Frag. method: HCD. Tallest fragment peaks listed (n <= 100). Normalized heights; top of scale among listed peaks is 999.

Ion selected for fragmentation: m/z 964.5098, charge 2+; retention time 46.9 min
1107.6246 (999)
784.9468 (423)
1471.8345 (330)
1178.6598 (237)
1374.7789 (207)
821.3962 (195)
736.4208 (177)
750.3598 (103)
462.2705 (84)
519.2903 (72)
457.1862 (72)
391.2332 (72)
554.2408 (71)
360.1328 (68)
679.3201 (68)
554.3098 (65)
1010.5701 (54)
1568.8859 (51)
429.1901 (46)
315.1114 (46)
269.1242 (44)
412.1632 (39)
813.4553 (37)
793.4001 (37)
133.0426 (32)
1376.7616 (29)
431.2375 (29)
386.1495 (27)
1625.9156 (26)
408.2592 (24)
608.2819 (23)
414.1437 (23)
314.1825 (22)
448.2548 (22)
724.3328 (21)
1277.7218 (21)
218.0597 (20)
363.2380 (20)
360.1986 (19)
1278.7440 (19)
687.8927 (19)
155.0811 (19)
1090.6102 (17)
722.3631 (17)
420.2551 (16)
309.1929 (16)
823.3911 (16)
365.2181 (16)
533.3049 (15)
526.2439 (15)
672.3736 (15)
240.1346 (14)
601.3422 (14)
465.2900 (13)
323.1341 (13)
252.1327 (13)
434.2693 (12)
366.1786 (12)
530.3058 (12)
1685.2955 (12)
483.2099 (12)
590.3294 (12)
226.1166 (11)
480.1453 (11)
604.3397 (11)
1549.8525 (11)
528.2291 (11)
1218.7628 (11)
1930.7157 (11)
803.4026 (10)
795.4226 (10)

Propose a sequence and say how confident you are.
AAC[+57.0215]GPPPVAPPAAVAAVAGGAR, confident, 99%

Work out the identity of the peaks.
133.0426 imm(C(cam)), 155.0811 int GP, 218.0597 int C[+57.0215]G, 240.1346 int PAA, 252.1327 int GPP, 315.1114 int C[+57.0215]GP, 360.1328 b4, 360.1986 y4, 365.2181 int PPVA, 386.1495 int AC[+57.0215]GP, 391.2332 int PPPV, 412.1632 int C[+57.0215]GPP, 429.1901 a5, 431.2375 y5, 457.1862 b5, 462.2705 int PPPVA, 526.2439 a6, 530.3058 y6, 533.3049 int PVAPPA, 554.2408 b6, 554.3098 y13^2+, 601.3422 y7, 672.3736 y8, 687.8927 y16^2+, 722.3631 a8, 736.4208 y17^2+, 750.3598 b8, 784.9468 y18^2+, 793.4001 a9, 813.4553 y19^2+, 821.3962 b9, 1010.5701 y12, 1090.6102 y13-NH3, 1107.6246 y13, 1178.6598 y14, 1277.7218 y15, 1374.7789 y16, 1471.8345 y17, 1568.8859 y18, 1625.9156 y19